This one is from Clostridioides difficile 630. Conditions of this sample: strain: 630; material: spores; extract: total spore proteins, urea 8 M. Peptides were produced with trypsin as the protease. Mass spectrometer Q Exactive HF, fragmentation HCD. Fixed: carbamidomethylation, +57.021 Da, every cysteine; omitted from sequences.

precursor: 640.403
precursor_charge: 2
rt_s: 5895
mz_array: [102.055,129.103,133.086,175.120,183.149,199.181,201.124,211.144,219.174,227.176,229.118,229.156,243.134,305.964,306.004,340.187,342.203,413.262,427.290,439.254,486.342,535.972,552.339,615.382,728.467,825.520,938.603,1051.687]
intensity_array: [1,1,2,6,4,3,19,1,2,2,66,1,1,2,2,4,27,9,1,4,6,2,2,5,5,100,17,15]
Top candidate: VEILPLEVIVR
Conf.: near certain, 99%
Bonds covered: 7 of 10
Source protein: Phosphoribosylaminoimidazole-succinocarboxamide synthase (purC, Q18CV5)
Location: 80-90
Protein's organism: Clostridioides difficile
Neutral mass: 1278.791 Da
Marked peaks: 825.520 is y7 | 229.118 is b2 | 342.203 is b3 | 201.124 is a2 | 938.603 is y8 | 1051.687 is y9 | 413.262 is y7 2+ | 175.120 is y1 | 486.342 is y4 | 615.382 is y5 | 728.467 is y6 | 183.149 is int LP-CO | 439.254 is int PLEV | 340.187 is int PLE | 199.181 is int IL-CO | 552.339 is b5 | 227.176 is int IL | 211.144 is int LP | 102.055 is immonium E | 243.134 is int EI